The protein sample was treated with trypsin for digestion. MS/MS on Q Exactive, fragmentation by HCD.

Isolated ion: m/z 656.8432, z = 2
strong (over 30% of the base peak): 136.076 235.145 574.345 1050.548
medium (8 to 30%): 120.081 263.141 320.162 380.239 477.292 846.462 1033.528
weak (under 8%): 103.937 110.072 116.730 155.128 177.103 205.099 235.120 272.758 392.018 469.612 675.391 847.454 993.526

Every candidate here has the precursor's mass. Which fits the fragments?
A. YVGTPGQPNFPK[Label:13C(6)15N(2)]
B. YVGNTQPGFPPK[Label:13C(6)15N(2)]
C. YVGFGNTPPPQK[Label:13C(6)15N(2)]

It is C, YVGFGNTPPPQK[Label:13C(6)15N(2)]. Counting the matched b and y ions gives 5 for A, 5 for B and 10 for C.

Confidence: 99%
What each peak is: 120.081 imm F | 136.076 imm Y | 155.128 y1 | 177.103 GF-28 internal | 205.099 GF internal | 235.145 a2 | 263.141 b2 | 320.162 b3 | 380.239 y3 | 477.292 y4 | 574.345 y5 | 675.391 y6 | 846.462 y8 | 993.526 y9 | 1033.528 y10-17 | 1050.548 y10